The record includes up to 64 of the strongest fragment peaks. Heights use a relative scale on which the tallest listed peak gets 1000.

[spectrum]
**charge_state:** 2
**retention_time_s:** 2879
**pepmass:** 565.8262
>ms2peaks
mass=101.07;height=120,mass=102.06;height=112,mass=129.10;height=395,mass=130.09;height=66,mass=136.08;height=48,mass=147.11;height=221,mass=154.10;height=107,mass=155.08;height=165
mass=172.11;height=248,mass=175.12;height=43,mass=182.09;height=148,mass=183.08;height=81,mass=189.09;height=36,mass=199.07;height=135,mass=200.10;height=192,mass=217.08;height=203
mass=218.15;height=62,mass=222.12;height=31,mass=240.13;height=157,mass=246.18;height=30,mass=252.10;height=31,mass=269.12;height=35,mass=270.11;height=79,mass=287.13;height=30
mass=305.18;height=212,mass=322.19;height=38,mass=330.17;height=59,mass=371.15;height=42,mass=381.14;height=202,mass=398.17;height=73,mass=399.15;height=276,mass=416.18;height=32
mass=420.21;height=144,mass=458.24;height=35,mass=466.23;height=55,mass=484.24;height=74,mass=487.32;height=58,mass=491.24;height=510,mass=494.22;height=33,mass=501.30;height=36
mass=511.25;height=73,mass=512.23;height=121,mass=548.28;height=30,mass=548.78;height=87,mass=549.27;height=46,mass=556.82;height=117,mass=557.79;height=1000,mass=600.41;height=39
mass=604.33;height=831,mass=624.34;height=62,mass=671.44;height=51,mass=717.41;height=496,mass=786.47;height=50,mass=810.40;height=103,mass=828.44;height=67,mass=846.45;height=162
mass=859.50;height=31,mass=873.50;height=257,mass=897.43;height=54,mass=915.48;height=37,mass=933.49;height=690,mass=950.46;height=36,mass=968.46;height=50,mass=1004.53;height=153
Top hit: EKSDALLQVK (good, 90%)
Molecular formula: C49H87N13O17 | Theoretical neutral mass: 1129.6343 Da | Intensity explained: 18% | Bonds covered: 8 of 9 | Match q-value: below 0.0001 | Residues the ladder does not order: L7-Q8
Identified fragments: immonium Q at 101.07, a1 at 102.06, y1-18 at 129.10, y1-17 at 130.09, y1 at 147.11, b2-18 at 240.13, y2 at 246.18, y4 at 487.32, y9(2+) at 501.30, p-18(2+) at 556.82, y5 at 600.41, y6 at 671.44, y7 at 786.47, y8 at 873.50
Further peaks fit a co-eluting peptide: QASEIIADSAK (2+), giving b2 at 200.10, y2 at 218.15, b3 at 287.13, y3 at 305.18, b4 at 416.18, y4 at 420.21, y5 at 491.24, y6 at 604.33, y7 at 717.41, y8 at 846.45, y9 at 933.49, y10 at 1004.53

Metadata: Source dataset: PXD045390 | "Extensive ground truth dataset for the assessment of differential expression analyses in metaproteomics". Enzyme used for proteolysis: trypsin. Fragmentation was carried out by HCD, with Orbitrap Exploris 480 as the instrument.